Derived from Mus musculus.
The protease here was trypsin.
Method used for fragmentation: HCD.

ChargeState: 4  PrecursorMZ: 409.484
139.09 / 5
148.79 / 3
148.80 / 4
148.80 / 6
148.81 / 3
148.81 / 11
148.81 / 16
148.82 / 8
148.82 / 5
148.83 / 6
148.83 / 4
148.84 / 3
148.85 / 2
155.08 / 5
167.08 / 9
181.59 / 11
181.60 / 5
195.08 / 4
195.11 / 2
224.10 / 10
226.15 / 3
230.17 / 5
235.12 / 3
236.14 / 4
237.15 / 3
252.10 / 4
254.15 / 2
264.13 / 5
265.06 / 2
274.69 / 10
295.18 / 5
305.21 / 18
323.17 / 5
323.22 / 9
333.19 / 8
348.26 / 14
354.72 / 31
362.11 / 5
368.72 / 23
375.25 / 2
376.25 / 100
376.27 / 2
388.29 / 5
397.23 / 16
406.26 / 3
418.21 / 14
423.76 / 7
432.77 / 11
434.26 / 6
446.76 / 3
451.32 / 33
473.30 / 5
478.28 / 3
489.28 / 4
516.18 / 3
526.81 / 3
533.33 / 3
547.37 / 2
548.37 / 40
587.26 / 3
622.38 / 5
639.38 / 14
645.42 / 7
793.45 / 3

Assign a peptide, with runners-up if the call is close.
[TMTpro]-APPS[Phospho]PGVPPK[TMTpro]
Estimated confidence: 0.99

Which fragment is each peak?
| m/z | ion |
|---|---|
| 155.08 | int. PG |
| 195.11 | int. PP |
| 254.15 | int. PGV |
| 265.06 | int. PS[Phospho] |
| 274.69 | y2++ |
| 305.21 | whole tag |
| 323.22 | y3++ |
| 348.26 | a1 |
| 362.11 | int. PPS[Phospho] |
| 376.25 | b1 |
| 451.32 | y1 |
| 473.30 | b2 |
| 516.18 | int. PPS[Phospho]PG |
| 548.37 | y2 |
| 639.38 | b4-H3PO4 |
| 645.42 | y3 |
| 793.45 | b6-H3PO4 |

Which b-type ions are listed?
b1 and b2.

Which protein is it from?
Striated muscle-specific serine/threonine-protein kinase (Speg, Q62407), residues 16 to 25.

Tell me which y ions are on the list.
y1, y2 and y3.

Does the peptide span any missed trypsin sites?
Missed sites: 0.